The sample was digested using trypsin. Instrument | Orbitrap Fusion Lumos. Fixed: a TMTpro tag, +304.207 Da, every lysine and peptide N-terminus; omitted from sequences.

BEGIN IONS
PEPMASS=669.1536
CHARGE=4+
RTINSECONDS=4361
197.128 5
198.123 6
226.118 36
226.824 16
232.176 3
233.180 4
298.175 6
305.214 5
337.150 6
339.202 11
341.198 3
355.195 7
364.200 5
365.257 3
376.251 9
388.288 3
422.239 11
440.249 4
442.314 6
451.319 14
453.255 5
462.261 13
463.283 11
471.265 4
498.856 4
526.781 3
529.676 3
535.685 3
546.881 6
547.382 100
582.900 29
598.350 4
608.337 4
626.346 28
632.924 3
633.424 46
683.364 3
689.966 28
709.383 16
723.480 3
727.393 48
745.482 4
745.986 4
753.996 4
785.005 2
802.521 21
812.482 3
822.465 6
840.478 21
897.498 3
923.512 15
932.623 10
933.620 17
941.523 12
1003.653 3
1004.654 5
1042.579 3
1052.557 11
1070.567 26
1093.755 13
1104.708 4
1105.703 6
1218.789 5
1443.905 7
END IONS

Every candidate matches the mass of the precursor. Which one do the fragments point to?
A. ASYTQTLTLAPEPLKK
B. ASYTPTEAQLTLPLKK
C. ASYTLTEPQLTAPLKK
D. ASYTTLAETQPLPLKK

Candidate C: ASYTLTEPQLTAPLKK. b and y ions matched to peaks: 11 for A, 10 for B, 18 for C and 11 for D.

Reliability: 0.99
Peak assignments:
y1 +K	451.319
y2²⁺ +K	442.314
y3²⁺ +L	498.856
y4 +P	1093.755
y4²⁺	547.382
y4³⁺	365.257
y5²⁺ +A	582.900
y6²⁺ +T	633.424
y7²⁺ +L	689.966
y8²⁺ +Q	753.996
y9²⁺ +P	802.521
b1 +A	376.251
b2 +S	463.283
b3 +Y	626.346
b4 +T	727.393
b5 +L	840.478
b6 +T	941.523
b7 +E	1070.567
y8-NH3²⁺	745.482
b3-H2O	608.337
b4-H2O	709.383
b5-H2O	822.465
b6-H2O	923.512
b7-H2O	1052.557
a3	598.350
a5	812.482
internal-PQ-CO	198.123
internal-PQ	226.118
internal-PQL	339.202
internal-PQLT	440.249
cleaved tag	305.214
y8-NH3²⁺ M+1	745.986